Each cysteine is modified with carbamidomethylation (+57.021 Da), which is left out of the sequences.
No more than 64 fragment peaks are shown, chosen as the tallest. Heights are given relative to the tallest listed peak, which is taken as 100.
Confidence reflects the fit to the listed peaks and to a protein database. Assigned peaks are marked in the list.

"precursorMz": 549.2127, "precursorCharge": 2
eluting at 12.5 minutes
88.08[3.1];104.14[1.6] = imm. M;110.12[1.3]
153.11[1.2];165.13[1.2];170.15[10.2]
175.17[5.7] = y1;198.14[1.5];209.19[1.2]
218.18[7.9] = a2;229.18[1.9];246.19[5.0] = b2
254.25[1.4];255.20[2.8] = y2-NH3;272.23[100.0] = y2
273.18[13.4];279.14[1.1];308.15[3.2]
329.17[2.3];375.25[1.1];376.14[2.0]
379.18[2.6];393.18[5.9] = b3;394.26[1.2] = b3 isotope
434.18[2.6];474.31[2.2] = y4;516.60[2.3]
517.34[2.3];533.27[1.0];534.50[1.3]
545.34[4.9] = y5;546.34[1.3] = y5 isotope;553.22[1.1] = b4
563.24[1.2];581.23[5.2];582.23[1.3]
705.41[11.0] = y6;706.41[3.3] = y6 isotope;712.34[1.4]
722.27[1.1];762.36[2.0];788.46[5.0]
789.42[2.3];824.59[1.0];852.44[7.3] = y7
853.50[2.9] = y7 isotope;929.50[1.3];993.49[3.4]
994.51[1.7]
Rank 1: NMM(ox)CASDPR
Confidence in the match: 0.99
Modifications: oxidation on M3; Elemental formula: C40H68N14O16S3; Precursor error: +0.8 ppm; Matched intensity: 66%; Cleavages seen: 6 of 8; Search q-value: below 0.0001; Source protein: Tubulin beta chain (P10878); Protein positions: 298-306; Organism: Toxoplasma gondii; Order not fixed by the main ion series: N1-M2, S6-D7

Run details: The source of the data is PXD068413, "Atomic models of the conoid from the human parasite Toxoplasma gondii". Sample organism: Toxoplasma gondii. Proteins were subjected to digestion with trypsin. MS instrument: Orbitrap Eclipse. Fragment tolerance: 0.5 m/z.